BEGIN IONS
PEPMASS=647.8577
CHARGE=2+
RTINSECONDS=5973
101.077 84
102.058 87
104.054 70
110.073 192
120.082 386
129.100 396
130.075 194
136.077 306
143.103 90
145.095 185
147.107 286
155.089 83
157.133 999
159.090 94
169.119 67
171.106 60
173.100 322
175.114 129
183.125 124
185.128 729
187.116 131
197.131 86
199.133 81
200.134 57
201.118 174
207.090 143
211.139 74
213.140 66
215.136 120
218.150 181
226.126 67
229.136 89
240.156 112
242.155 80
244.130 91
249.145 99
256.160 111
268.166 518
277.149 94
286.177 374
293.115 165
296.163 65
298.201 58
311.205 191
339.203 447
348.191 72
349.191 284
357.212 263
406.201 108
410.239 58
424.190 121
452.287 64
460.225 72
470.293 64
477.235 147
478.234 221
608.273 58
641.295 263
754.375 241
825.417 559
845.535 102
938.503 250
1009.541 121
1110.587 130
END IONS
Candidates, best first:
1) ALTAIALYEMAK, probability 99%
PTMs: none
Calculated mass: 1293.7003 Da
Matched intensity: 56%
Bond coverage: 9 of 11
What each peak is: 104.05 is M immonium, 136.08 is Y immonium, 157.13 is a2, 185.13 is b2, 218.15 is y2, 268.17 is b3-H2O, 286.18 is b3, 293.12 is int YE, 339.20 is b4-H2O, 348.19 is int ALY, 349.19 is y3, 357.21 is b4, 452.29 is b5-H2O, 460.23 is y4-H2O, 470.29 is b5, 477.24 is int ALYE, 478.23 is y4, 641.30 is y5, 754.38 is y6, 825.42 is y7, 938.50 is y8, 1009.54 is y9, 1110.59 is y10

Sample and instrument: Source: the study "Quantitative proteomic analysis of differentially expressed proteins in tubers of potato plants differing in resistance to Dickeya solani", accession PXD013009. The sample was obtained from Solanum tuberosum. Sample details: material: tuber tissue. Proteins were subjected to digestion with trypsin. The peptides were measured on Q Exactive.